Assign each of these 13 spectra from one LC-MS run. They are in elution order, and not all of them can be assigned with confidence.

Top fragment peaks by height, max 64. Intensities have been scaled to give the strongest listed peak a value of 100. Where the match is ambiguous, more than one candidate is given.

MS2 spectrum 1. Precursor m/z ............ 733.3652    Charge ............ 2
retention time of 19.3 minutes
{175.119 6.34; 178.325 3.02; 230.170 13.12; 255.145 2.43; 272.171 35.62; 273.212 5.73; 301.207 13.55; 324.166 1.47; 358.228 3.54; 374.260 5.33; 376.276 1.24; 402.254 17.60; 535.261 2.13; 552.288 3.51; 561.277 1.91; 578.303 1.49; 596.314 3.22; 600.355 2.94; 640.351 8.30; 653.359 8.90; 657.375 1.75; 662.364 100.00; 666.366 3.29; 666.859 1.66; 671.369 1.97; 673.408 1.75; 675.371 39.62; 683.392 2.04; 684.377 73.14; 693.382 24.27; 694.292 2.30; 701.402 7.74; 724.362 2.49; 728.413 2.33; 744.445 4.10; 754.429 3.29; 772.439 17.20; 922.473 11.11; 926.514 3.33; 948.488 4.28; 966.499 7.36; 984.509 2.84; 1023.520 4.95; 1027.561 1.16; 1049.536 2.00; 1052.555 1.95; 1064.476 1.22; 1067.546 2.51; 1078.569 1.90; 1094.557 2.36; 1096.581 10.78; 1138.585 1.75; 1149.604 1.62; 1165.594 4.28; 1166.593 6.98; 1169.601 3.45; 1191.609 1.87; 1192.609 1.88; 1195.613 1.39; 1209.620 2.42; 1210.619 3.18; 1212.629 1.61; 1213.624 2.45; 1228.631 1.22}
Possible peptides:
* (+229.16)-ATPTTAPGTS(+79.97)PR 99%
Matched intensity: 47%
Fragment assignments: 175.12 [y1]; 230.17 [tag ion]; 255.15 [y2-NH3]; 272.17 [y2]; 273.21 [a1]; 301.21 [b1]; 374.26 [a2]; 402.25 [b2]; 596.31 [y6-H3PO4]; 600.36 [b4]; 673.41 [a5]; 683.39 [b5-H2O]; 684.38 [precursor-H3PO4++]; 694.29 [y6]; 701.40 [b5]; 724.36 [precursor-H2O++]; 744.45 [a6]; 754.43 [b6-H2O]; 772.44 [b6]; 926.51 [b8]; 966.50 [y10-H3PO4]; 1027.56 [b9]; 1064.48 [y10]; 1067.55 [y11-H3PO4]; 1096.58 [b10-H3PO4]

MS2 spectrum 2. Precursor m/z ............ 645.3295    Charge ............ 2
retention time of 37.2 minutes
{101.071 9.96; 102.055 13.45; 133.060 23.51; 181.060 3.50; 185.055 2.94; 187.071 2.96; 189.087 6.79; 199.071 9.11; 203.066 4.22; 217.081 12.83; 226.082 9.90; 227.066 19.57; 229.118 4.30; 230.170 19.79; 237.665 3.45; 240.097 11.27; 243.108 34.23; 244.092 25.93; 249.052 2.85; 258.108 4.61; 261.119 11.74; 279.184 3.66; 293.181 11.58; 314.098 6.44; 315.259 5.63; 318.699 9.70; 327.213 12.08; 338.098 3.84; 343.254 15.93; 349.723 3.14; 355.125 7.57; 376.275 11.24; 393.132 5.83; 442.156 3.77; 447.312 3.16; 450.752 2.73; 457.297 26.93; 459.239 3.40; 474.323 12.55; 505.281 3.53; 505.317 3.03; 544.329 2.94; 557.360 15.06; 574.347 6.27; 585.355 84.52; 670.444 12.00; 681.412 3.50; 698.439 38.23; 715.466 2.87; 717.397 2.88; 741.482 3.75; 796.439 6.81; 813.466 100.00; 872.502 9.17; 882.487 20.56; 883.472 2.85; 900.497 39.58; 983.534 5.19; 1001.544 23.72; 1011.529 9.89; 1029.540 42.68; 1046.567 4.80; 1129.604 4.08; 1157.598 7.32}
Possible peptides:
* (+229.16)-LNQLDSEQN 99%
Matched intensity: 79%
Fragment assignments: 101.07 [immonium Q]; 102.06 [immonium E]; 133.06 [y1]; 185.06 [int. DS-H2O]; 189.09 [int. SE-CO]; 199.07 [int. SE-H2O]; 203.07 [int. DS]; 217.08 [int. SE]; 229.12 [int. LD]; 230.17 [tag ion]; 240.10 [int. EQ-H2O]; 243.11 [y2-H2O]; 244.09 [y2-NH3]; 258.11 [int. EQ]; 261.12 [y2]; 315.26 [a1]; 343.25 [b1]; 457.30 [b2]; 557.36 [a3]; 585.36 [b3]; 670.44 [a4]; 681.41 [b4-NH3]; 698.44 [b4]; 796.44 [b5-NH3]; 813.47 [b5]; 872.50 [a6]; 882.49 [b6-H2O]; 883.47 [b6-NH3]; 900.50 [b6]; 1001.54 [a7]; 1011.53 [b7-H2O]; 1029.54 [b7]; 1129.60 [a8]; 1157.60 [b8]

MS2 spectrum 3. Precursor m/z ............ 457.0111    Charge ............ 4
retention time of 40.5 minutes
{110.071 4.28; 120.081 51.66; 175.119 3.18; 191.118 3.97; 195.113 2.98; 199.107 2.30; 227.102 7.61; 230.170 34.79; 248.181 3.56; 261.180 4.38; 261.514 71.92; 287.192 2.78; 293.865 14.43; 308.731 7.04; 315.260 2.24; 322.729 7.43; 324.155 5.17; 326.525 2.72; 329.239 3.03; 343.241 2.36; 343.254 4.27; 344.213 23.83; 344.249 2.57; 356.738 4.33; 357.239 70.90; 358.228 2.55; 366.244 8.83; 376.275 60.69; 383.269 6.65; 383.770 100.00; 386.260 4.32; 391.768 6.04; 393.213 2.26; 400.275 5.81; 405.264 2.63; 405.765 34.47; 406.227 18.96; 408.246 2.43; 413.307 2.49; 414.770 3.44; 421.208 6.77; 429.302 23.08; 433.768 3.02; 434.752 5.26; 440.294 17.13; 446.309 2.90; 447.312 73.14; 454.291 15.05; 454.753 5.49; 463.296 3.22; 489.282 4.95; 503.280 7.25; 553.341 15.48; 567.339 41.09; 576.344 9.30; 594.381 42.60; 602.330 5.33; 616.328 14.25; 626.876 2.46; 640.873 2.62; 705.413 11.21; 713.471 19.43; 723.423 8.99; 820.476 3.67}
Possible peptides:
* (+229.16)-GK(+229.16)S(+79.97)PPPEFAK(+229.16) 99%
Matched intensity: 61%
Fragment assignments: 120.08 [immonium F]; 195.11 [int. PP]; 199.11 [int. PE-CO]; 227.10 [int. PE]; 230.17 [tag ion]; 287.19 [b1]; 322.73 [b2++]; 324.16 [int. PPE]; 357.24 [b3-H3PO4++]; 376.28 [y1]; 405.77 [b4-H3PO4++]; 406.23 [b3++]; 421.21 [int. PPPE]; 429.30 [y2-H2O]; 447.31 [y2]; 454.29 [b5-H3PO4++]; 454.75 [b4++]; 503.28 [b5++]; 567.34 [b7-H3PO4++]; 594.38 [y3]; 616.33 [b7++]; 640.87 [b8-H3PO4++]; 705.41 [y4-H2O]; 713.47 [b3-H3PO4]; 723.42 [y4]; 820.48 [y5]

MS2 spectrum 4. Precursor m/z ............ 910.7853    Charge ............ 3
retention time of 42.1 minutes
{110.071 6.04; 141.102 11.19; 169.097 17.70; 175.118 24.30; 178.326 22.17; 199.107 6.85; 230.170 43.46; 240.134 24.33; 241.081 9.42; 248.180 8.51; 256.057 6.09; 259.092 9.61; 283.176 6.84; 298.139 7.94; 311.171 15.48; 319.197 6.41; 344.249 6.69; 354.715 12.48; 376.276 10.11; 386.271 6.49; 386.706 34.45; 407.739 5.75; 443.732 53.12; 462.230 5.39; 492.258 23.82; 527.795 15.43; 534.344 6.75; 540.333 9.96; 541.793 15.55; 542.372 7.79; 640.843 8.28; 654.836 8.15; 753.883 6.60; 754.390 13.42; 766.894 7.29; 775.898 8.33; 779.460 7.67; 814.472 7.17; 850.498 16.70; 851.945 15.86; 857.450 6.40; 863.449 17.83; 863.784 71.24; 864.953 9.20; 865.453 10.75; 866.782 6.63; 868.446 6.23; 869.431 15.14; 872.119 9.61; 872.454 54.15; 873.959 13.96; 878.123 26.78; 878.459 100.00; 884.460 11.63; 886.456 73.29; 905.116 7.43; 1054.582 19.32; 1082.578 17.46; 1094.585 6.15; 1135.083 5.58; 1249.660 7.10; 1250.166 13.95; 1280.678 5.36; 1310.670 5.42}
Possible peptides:
* (+229.16)-RAGEQDPVPTPAELTS(+79.97)PGRASER 80%
* (+229.16)-RAGEQDPVPTPAELT(+79.97)SPGRASER 5%
Positional isomers that this scan does not fully resolve.
Fragment assignments (top candidate): 175.12 [y1]; 230.17 [tag ion]; 298.14 [int. PAE]; 386.27 [b1]; 386.71 [y7++]; 443.73 [b6++]; 462.23 [y4]; 492.26 [b7++]; 541.79 [b8++]; 640.84 [b10++]; 775.90 [y15-H3PO4++]; 868.45 [b6-H2O]; 869.43 [b6-NH3]; 873.96 [y17-H3PO4++]; 878.12 [precursor-H3PO4+++]; 886.46 [b6]; 905.12 [precursor-NH3+++]; 1054.58 [a8]; 1082.58 [b8]; 1280.68 [b10]

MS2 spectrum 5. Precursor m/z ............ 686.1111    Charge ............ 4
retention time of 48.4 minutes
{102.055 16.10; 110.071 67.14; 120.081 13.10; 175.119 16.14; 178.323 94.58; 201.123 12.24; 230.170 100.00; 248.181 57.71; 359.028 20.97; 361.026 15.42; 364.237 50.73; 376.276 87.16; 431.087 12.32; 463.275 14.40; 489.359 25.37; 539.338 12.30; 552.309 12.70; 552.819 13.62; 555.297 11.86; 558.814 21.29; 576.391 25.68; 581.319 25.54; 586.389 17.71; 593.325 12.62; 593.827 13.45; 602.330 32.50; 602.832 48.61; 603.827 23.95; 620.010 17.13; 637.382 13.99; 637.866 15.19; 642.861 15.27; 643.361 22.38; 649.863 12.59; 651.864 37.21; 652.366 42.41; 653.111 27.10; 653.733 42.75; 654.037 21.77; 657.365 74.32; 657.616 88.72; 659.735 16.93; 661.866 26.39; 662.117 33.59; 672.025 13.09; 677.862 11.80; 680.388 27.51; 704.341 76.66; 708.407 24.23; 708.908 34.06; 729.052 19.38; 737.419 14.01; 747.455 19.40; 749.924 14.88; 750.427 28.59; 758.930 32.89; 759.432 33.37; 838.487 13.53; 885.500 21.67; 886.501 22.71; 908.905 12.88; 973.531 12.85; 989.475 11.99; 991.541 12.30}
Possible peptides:
* (+229.16)-RLIDSSGSASVLTHS(+79.97)SSGNSLK(+229.16) 35%
* (+229.16)-RLIDSSGSASVLTHSS(+79.97)SGNSLK(+229.16) 20%
* (+229.16)-RLIDSSGSASVLTHSSS(+79.97)GNSLK(+229.16) 20%
* (+229.16)-RLIDSSGSASVLT(+79.97)HSSSGNSLK(+229.16) 15%
Positional isomers that this scan does not fully resolve.
Fragment assignments (top candidate): 110.07 [immonium H]; 230.17 [tag ion]; 364.24 [b4++]; 376.28 [y1]; 489.36 [y2]; 558.81 [b9++]; 576.39 [y3]; 593.33 [b10-H2O++]; 593.83 [b10-H2O++ 13C]; 602.33 [b10++]; 642.86 [b11-H2O++]; 643.36 [b11-H2O++ 13C]; 651.86 [b11++]; 652.37 [b11++ 13C]; 708.41 [b12++]; 708.91 [b12++ 13C]; 747.46 [y5]; 749.92 [b13-H2O++]; 758.93 [b13++]; 759.43 [b13++ 13C]; 989.48 [b17-NH3++]

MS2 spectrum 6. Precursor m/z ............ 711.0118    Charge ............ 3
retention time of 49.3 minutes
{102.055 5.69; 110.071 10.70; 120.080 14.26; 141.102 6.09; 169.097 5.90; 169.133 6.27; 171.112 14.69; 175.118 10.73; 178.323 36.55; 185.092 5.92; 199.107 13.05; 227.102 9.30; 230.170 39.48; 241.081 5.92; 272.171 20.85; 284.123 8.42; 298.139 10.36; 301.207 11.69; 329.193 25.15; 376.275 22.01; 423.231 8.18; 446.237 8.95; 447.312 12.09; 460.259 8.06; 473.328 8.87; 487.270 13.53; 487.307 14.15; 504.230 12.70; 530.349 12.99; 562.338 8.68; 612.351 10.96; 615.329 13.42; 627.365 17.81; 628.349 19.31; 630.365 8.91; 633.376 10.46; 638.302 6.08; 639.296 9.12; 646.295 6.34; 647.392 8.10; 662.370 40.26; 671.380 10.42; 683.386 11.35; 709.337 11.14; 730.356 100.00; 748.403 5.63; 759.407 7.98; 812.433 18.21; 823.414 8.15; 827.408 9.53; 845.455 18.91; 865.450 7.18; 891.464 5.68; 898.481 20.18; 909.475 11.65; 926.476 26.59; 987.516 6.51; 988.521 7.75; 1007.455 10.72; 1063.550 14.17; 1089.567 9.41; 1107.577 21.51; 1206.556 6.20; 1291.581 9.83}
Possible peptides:
* (+229.16)-AGEQDPVPTPAELTS(+79.97)PGR 90%
* (+229.16)-AGEQDPVPTPAELT(+79.97)SPGR 10%
Positional isomers that this scan does not fully resolve.
Matched intensity: 39%
Fragment assignments (top candidate): 102.06 [immonium E]; 175.12 [y1]; 230.17 [tag ion]; 298.14 [int. PAE]; 301.21 [b1]; 329.19 [y3]; 487.27 [b3]; 504.23 [y9++]; 612.35 [y6-H3PO4]; 615.33 [b4]; 730.36 [b5]; 827.41 [b6]; 898.48 [a7]; 909.48 [y9-H3PO4]; 926.48 [b7]; 1007.46 [y9]; 1107.58 [y11-H3PO4]

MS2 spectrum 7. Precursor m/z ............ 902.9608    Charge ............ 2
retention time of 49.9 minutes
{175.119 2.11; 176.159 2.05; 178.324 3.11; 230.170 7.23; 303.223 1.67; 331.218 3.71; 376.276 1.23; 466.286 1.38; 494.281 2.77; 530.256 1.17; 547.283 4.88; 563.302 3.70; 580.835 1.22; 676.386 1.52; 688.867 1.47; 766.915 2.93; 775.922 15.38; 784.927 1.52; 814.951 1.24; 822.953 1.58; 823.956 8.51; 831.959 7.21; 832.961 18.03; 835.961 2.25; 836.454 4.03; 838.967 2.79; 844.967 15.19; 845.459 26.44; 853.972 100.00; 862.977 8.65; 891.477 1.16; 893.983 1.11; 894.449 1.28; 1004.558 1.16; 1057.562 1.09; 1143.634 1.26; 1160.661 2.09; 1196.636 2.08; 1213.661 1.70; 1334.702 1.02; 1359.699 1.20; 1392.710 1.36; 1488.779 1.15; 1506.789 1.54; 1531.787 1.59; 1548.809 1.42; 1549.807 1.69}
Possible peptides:
* (+229.16)-TYS(+79.97)LGSALRPSTSR 85%
* (+229.16)-TYSLGS(+79.97)ALRPSTSR 15%
Positional isomers that this scan does not fully resolve.
Matched intensity: 51%
Fragment assignments (top candidate): 175.12 [y1]; 230.17 [tag ion]; 303.22 [a1]; 331.22 [b1]; 466.29 [a2]; 494.28 [b2]; 530.26 [y5-NH3]; 547.28 [y5]; 563.30 [b3-H3PO4]; 580.84 [b9-H3PO4++]; 676.39 [b4-H3PO4]; 688.87 [y13-H3PO4++]; 766.92 [b13-H3PO4++]; 853.97 [precursor-H3PO4++]; 891.48 [b7-H3PO4]; 894.45 [precursor-NH3++]; 1004.56 [b8-H3PO4]; 1160.66 [b9-H3PO4]; 1213.66 [y12-H3PO4]

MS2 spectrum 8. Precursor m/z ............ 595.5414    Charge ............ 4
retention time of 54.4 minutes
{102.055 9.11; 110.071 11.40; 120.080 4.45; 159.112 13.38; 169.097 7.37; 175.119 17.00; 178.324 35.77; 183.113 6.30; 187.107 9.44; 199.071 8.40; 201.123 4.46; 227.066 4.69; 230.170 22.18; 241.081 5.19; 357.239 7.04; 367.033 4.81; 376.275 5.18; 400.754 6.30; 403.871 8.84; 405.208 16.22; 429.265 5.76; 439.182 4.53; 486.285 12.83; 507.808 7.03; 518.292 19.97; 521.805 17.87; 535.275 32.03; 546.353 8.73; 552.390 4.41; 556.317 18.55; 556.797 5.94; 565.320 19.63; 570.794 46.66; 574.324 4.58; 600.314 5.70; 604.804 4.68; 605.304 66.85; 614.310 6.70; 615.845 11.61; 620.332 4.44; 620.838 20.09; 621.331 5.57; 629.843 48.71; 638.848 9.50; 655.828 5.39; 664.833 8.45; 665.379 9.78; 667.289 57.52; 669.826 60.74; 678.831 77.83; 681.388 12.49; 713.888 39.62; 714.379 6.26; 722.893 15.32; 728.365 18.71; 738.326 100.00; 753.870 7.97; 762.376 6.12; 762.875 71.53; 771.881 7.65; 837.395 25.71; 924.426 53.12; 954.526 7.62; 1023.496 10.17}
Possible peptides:
* (+229.16)-K(+229.16)GS(+79.97)SGNASEVSVAC(+45.99)LTER 90%
* (+229.16)-K(+229.16)GSS(+79.97)GNASEVSVAC(+45.99)LTER 10%
Positional isomers that this scan does not fully resolve.
Matched intensity: 73%
Fragment assignments (top candidate): 102.06 [immonium E]; 159.11 [int. VS-CO]; 169.10 [int. VS-H2O]; 175.12 [y1]; 187.11 [int. VS]; 230.17 [tag ion]; 357.24 [b3-H3PO4++]; 400.75 [b4-H3PO4++]; 405.21 [y3]; 429.27 [b5-H3PO4++]; 486.29 [b6-H3PO4++]; 518.29 [y4]; 521.81 [b7-H3PO4++]; 535.28 [b6++]; 565.32 [b8-H3PO4++]; 570.79 [b7++]; 605.30 [b8-H2O++]; 614.31 [b8++]; 629.84 [b9-H3PO4++]; 667.29 [y5]; 669.83 [b9-H2O++]; 678.83 [b9++]; 722.89 [b11-H3PO4++]; 728.37 [b10++]; 738.33 [y6]; 762.88 [b11-H2O++]; 771.88 [b11++]; 837.40 [y7]; 924.43 [y8]; 1023.50 [y9]

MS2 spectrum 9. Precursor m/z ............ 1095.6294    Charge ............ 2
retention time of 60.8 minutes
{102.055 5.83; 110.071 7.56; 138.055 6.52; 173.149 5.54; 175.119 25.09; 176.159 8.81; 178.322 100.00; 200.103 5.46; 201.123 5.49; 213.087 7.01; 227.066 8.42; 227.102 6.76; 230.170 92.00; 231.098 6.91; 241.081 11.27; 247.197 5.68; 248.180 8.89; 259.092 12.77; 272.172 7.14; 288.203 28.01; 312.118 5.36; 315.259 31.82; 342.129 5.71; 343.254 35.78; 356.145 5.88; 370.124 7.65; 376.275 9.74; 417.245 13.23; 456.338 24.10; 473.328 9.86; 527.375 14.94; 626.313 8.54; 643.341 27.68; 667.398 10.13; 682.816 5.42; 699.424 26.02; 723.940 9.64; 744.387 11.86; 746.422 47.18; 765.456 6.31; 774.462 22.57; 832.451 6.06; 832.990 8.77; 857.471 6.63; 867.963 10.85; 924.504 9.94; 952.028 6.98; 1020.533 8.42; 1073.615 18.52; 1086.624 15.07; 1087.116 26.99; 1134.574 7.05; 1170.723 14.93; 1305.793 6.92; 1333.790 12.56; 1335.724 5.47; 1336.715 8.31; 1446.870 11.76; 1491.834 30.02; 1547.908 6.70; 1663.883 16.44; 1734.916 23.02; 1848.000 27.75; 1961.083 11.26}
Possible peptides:
* (+229.16)-ILAGDK(+229.16)NYITPEELR 99%
Matched intensity: 73%
Fragment assignments: 102.06 [immonium E]; 175.12 [y1]; 227.10 [int. PE]; 230.17 [tag ion]; 231.10 [int. EE-CO]; 241.08 [int. EE-H2O]; 259.09 [int. EE]; 288.20 [y2]; 315.26 [a1]; 343.25 [b1]; 356.15 [int. PEE]; 417.25 [y3]; 456.34 [b2]; 527.38 [b3]; 626.31 [y5-NH3]; 643.34 [y5]; 667.40 [b8++]; 699.42 [b5]; 723.94 [b9++]; 744.39 [y6]; 746.42 [y10++]; 765.46 [b10-H2O++]; 774.46 [b10++]; 832.45 [y12++]; 857.47 [y7]; 867.96 [y13++]; 924.50 [y14++]; 952.03 [b13++]; 1020.53 [y8]; 1086.62 [precursor-H2O++]; 1087.12 [precursor-NH3++]; 1134.57 [y9]; 1170.72 [b7]; 1305.79 [a8]; 1333.79 [b8]; 1446.87 [b9]; 1491.83 [y10]; 1547.91 [b10]; 1663.88 [y12]; 1734.92 [y13]; 1848.00 [y14]

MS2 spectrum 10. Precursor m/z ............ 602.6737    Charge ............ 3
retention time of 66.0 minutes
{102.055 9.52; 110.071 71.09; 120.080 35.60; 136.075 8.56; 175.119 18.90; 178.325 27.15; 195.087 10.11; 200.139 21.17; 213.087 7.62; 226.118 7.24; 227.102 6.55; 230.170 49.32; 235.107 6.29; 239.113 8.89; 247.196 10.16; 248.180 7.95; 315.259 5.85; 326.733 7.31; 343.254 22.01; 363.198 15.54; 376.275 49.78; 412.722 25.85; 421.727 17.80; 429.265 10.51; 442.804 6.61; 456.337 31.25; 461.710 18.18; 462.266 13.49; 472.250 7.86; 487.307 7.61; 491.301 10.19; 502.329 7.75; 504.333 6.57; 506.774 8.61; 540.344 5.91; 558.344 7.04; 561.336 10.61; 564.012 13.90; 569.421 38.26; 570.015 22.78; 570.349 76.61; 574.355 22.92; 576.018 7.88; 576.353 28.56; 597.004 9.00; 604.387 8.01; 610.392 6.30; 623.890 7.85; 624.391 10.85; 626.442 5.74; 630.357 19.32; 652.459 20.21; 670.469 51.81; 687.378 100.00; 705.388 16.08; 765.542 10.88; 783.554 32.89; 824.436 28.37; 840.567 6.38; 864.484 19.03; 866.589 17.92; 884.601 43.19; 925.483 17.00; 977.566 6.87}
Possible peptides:
* (+229.16)-LILTLTHGS(+79.97)VVSTR 99%
Matched intensity: 60%
Fragment assignments: 110.07 [immonium H]; 175.12 [y1]; 195.09 [int. HG]; 230.17 [tag ion]; 239.11 [int. TH]; 315.26 [a1]; 343.25 [b1]; 363.20 [y3]; 412.72 [y8-H3PO4++]; 456.34 [b2]; 461.71 [y8++]; 462.27 [y4]; 502.33 [b7-H2O++]; 561.34 [y5]; 569.42 [b3]; 570.02 [precursor-H3PO4+++]; 574.36 [b9-H3PO4++]; 623.89 [b10-H3PO4++]; 624.39 [b10-H3PO4++ 13C]; 630.36 [y6-H3PO4]; 652.46 [b4-H2O]; 670.47 [b4]; 687.38 [y7-H3PO4]; 765.54 [b5-H2O]; 783.55 [b5]; 824.44 [y8-H3PO4]; 866.59 [b6-H2O]; 884.60 [b6]; 925.48 [y9-H3PO4]

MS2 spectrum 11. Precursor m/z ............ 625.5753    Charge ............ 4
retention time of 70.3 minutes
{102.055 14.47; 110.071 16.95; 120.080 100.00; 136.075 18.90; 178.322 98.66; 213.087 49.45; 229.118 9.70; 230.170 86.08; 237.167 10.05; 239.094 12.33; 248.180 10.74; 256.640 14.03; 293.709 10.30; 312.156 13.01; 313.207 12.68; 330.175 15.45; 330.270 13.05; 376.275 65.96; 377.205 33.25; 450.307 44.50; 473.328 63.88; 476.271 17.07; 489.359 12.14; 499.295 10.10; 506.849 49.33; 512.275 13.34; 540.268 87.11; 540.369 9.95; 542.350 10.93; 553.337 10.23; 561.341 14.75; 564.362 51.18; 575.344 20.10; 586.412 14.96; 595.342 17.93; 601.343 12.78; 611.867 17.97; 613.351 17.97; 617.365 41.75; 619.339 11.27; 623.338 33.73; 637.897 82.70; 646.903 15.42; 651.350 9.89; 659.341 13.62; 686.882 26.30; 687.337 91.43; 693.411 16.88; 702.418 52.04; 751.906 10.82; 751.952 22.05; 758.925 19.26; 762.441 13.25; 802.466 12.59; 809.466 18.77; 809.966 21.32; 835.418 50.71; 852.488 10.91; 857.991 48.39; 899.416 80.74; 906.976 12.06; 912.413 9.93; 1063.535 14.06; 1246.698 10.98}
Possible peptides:
* (+229.16)-M(+15.99)YFPDVEFDIK(+229.16)S(+79.97)PK(+229.16) 99%
Matched intensity: 72%
Fragment assignments: 102.06 [immonium E]; 120.08 [immonium F]; 136.08 [immonium Y]; 213.09 [int. PD]; 229.12 [int. VE]; 230.17 [tag ion]; 237.17 [y2++]; 312.16 [y3-NH3++]; 376.28 [y1]; 377.21 [b1]; 450.31 [y4-H3PO4++]; 473.33 [y2]; 476.27 [b2-CH4SO]; 499.30 [y4++]; 506.85 [y5-H3PO4++]; 512.28 [a2]; 540.27 [b2]; 542.35 [y3-H3PO4]; 564.36 [y6-H3PO4++]; 613.35 [y6++]; 623.34 [b3-CH4SO]; 637.90 [y7-H3PO4++]; 659.34 [a3]; 686.88 [y7++]; 687.34 [b3]; 702.42 [y8-H3PO4++]; 751.95 [y9-H3PO4++]; 809.47 [y10-H3PO4++]; 809.97 [y10-H3PO4++ 13C]; 835.42 [b5-CH4SO]; 857.99 [y11-H3PO4++]; 899.42 [b5]; 906.98 [y11++]; 1063.54 [b7-CH4SO]

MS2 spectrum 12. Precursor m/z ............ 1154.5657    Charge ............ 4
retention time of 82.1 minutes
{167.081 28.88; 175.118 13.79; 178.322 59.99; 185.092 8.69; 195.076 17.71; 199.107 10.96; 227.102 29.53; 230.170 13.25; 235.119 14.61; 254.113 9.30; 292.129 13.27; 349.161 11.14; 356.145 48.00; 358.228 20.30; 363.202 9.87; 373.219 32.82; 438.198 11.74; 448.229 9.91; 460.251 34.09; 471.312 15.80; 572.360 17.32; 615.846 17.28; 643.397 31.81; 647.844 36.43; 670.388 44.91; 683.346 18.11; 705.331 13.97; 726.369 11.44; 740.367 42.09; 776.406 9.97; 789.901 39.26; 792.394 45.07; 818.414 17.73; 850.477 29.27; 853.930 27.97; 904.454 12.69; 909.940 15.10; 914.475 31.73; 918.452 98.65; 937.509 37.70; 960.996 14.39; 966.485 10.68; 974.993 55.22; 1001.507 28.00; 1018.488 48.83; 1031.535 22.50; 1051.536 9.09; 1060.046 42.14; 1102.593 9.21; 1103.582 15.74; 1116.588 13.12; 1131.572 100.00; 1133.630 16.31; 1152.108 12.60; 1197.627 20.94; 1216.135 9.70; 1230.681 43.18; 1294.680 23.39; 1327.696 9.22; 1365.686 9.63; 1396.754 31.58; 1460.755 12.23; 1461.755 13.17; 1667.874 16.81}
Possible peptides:
* (+229.16)-QLTAC(+45.99)PELPHNVQEILGLAQPEEPSSPS(+79.97)PPVSPM(+15.99)PLSPTR 80%
* (+229.16)-QLTAC(+45.99)PELPHNVQEILGLAQPEEPSS(+79.97)PSPPVSPM(+15.99)PLSPTR 15%
Positional isomers that this scan does not fully resolve.
Fragment assignments (top candidate): 167.08 [int. PS-H2O]; 175.12 [y1]; 185.09 [int. PS]; 199.11 [int. PT]; 227.10 [int. PE]; 230.17 [tag ion]; 235.12 [int. PH]; 349.16 [int. PHN]; 356.15 [int. PEE]; 358.23 [b1]; 373.22 [y3]; 448.23 [int. PHNV]; 460.25 [y4]; 471.31 [b2]; 572.36 [b3]; 615.85 [y12-CH4SO++]; 643.40 [b4]; 647.84 [y12++]; 670.39 [y6]; 683.35 [b10++]; 705.33 [int. PHNVQE]; 740.37 [b11++]; 789.90 [b12++]; 792.39 [b5]; 850.48 [y8-CH4SO]; 853.93 [b13++]; 909.94 [b14-NH3++]; 914.48 [y8]; 918.45 [b14++]; 937.51 [y9-CH4SO]; 966.49 [b15-NH3++]; 974.99 [b15++]; 1001.51 [y9]; 1018.49 [b7]; 1031.54 [b16++]; 1051.54 [b17-NH3++]; 1060.05 [b17++]; 1103.58 [a8]; 1116.59 [b18++]; 1131.57 [b8]; 1133.63 [y11-CH4SO]; 1152.11 [b19++]; 1197.63 [y11]; 1216.14 [b20++]; 1230.68 [y12-CH4SO]; 1294.68 [y12]; 1365.69 [b10]; 1460.76 [y14-H3PO4]; 1461.76 [y14-H3PO4 13C]

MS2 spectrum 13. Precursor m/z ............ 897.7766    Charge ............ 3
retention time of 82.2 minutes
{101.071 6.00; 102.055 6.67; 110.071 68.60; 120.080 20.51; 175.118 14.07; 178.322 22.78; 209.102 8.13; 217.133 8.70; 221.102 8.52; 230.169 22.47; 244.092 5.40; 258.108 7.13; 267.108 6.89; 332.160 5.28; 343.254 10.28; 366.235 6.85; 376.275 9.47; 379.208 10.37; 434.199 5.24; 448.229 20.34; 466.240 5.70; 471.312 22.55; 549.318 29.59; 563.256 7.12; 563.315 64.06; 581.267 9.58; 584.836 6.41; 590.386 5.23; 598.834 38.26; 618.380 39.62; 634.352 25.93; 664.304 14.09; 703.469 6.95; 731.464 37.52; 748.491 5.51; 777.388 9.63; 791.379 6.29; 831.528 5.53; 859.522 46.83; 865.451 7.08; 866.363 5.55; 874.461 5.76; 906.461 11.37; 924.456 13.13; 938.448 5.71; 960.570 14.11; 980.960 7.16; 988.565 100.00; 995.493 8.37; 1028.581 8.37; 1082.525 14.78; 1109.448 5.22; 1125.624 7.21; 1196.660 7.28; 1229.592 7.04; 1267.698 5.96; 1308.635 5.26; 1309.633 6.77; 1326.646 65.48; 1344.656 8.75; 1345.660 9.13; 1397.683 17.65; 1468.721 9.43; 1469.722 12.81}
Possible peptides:
* (+229.16)-LQFLQEHAAPFSAFLT(+79.97)DSFGR 55%
* (+229.16)-LQFLQEHAAPFSAFLTDS(+79.97)FGR 45%
Positional isomers that this scan does not fully resolve.
Fragment assignments (top candidate): 101.07 [immonium Q]; 102.06 [immonium E]; 110.07 [immonium H]; 120.08 [immonium F]; 175.12 [y1]; 209.10 [int. HA]; 230.17 [tag ion]; 258.11 [int. QE]; 267.11 [int. EH]; 332.16 [int. PFS]; 343.25 [b1]; 379.21 [y3]; 448.23 [y4-H2O]; 466.24 [y4]; 471.31 [b2]; 563.26 [y5-H2O]; 563.32 [b7++]; 581.27 [y5]; 590.39 [a3]; 598.83 [b8++]; 618.38 [b3]; 634.35 [b9++]; 664.30 [y6-H3PO4]; 703.47 [a4]; 731.46 [b4]; 777.39 [y7-H3PO4]; 831.53 [a5]; 859.52 [b5]; 924.46 [y8-H3PO4]; 960.57 [a6]; 988.57 [b6]; 995.49 [y9-H3PO4]; 1082.53 [y10-H3PO4]; 1125.62 [b7]; 1196.66 [b8]; 1229.59 [y11-H3PO4]; 1267.70 [b9]; 1326.65 [y12-H3PO4]; 1397.68 [y13-H3PO4]; 1468.72 [y14-H3PO4]; 1469.72 [y14-H3PO4 13C]

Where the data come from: The analysed material came from Mus musculus. Experimental condition: strain: C57BL/6J; material: quadriceps muscle; extract: TiO2 phosphopeptide enrichment (acetyl-lysine flow-through); sex: female; mixed groups: young, aged, aged + Corylin, pooled reference. Protein cleavage by trypsin. What were the spectra measured on? Orbitrap Fusion Lumos.